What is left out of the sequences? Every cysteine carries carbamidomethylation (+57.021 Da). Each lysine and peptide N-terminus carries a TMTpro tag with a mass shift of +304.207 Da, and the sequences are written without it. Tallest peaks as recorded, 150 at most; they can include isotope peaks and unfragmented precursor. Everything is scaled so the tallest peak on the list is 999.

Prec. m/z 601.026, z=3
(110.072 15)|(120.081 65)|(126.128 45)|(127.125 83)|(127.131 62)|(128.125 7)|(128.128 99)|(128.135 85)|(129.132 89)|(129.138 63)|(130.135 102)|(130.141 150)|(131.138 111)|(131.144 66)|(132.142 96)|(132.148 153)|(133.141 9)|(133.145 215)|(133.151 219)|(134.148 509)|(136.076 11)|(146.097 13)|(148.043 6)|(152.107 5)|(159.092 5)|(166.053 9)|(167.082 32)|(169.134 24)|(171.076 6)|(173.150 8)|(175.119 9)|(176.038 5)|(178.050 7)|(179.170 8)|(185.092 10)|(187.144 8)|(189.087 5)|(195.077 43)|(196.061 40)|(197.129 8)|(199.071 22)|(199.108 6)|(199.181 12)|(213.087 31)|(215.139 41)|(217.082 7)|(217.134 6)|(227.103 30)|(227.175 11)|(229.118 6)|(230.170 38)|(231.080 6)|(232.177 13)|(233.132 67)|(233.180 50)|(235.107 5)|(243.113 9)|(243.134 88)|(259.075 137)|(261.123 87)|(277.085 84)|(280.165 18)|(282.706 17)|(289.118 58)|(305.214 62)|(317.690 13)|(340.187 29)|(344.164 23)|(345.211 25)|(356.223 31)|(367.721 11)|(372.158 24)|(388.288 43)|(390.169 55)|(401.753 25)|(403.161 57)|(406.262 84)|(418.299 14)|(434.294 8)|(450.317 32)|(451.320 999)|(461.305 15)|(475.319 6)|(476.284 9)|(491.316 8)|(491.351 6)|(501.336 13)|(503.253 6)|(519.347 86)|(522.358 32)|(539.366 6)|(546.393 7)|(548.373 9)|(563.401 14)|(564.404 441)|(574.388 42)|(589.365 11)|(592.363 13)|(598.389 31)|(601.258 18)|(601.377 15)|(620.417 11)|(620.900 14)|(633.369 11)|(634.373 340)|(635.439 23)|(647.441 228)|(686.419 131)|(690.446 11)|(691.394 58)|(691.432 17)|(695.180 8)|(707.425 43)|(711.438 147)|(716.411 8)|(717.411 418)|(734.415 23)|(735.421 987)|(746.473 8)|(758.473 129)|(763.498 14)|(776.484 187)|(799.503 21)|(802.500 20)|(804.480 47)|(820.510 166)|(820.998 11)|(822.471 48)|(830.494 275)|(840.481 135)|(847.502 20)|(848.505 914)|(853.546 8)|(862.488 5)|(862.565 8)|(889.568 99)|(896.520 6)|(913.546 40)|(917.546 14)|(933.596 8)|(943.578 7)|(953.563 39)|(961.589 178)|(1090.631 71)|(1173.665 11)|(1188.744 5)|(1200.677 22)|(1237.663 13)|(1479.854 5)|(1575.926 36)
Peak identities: tag reporter (126.128); tag reporter (127.125); tag reporter (127.131); tag reporter (128.125); tag reporter (128.128); tag reporter (128.135); tag reporter (129.132); tag reporter (129.138); tag reporter (130.135); tag reporter (130.141); tag reporter (131.138); tag reporter (131.144); tag reporter (132.142); tag reporter (132.148); tag reporter (133.141); tag reporter (133.145); tag reporter (133.151); tag reporter (134.148); internal TI-CO (187.144); internal DT-CO (189.087); internal TI-H2O (197.129); internal DT-H2O (199.071); internal II-CO (199.181); internal TI (215.139); internal DT (217.082); internal II (227.175); internal ID (229.118); internal IE (243.134); internal EM[+15.9949]-H2O (259.075); internal EM[+15.9949] (277.085); y2++ (282.706); tag ion (305.214); y3++ (356.223); internal IEM[+15.9949]-H2O (372.158); internal IEM[+15.9949] (390.169); b1 (406.262); y1-NH3 (434.294); y1 (451.320); a2 (491.351); b2-H2O (501.336); internal IIEM[+15.9949] (503.253); b2 (519.347); y2-H2O (546.393); y2 (564.404); b3 (634.373); y3-CH4SO (647.441); a4 (707.425); y3 (711.438); b4-H2O (717.411); b4 (735.421); y4-CH4SO (776.484); a5 (820.510); y4-H2O (822.471); b5-H2O (830.494); y4 (840.481); b5 (848.505); y5-CH4SO (889.568); a6 (933.596); b6-H2O (943.578); y5 (953.563); b6 (961.589); b7 (1090.631); b8-CH4SO (1173.665); b8 (1237.663)
What it could be:
#1 TIDTIIEM[+15.9949]IK (prob. 0.99)
Modifications: oxidation on M8 | Elemental formula: C68[13C]14H143N13[15N]4O24S | Protein match: Collagen alpha-1(VI) chain (COL6A1, A0A9F2R3C1) | Taxon: Python bivittatus | Measured neutral mass: 1800.056 Da

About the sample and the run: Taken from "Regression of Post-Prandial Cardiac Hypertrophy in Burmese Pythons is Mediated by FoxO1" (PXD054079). The sample was taken from Python bivittatus. Sample conditions: material: heart ventricle tissue; mixed: pooled feeding timepoints (TMT multiplex). Digestion enzyme: trypsin. Note that the instrument was Q Exactive HF-X. Fragments with a clear isotope pattern were recalculated as singly charged ions.